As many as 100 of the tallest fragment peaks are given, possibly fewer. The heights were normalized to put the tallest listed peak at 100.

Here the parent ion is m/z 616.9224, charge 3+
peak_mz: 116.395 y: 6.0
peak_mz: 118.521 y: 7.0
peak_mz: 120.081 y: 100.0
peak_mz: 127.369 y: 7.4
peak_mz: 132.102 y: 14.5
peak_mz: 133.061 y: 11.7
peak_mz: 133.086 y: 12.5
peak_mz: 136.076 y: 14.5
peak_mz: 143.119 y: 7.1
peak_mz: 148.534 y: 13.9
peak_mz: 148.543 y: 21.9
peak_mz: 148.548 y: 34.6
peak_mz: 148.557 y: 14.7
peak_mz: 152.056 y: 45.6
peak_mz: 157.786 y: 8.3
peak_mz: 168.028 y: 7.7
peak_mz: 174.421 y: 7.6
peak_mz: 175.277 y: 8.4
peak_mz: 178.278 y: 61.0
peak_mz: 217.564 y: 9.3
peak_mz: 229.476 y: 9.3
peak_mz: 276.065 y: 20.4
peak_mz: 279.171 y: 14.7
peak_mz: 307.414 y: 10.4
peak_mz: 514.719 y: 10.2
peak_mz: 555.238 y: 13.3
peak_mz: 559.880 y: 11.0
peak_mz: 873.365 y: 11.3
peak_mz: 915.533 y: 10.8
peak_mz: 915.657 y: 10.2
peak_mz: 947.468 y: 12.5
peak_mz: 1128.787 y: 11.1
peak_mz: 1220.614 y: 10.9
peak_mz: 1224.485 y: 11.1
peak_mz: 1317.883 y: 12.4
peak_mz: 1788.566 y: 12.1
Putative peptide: DC[Carbamidomethyl]FGC[Carbamidomethyl]LREWC[Carbamidomethyl]DAFL 90%
Calculated monoisotopic mass: 1847.7429 Da; Precursor mass error: +1.3 ppm; Intensity explained: 27%; Bond coverage: 4 of 13; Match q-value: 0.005; Precursor neutral mass: 1847.745 Da
Interpreted peaks: 120.081 imm. F; 132.102 y1; 276.065 b2; 279.171 y2; 1224.485 b9

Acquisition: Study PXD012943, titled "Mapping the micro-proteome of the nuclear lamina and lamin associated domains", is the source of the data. In terms of species, the sample is from Mus musculus. Enzyme: trypsin. Instrument and fragmentation method: LTQ Orbitrap, HCD.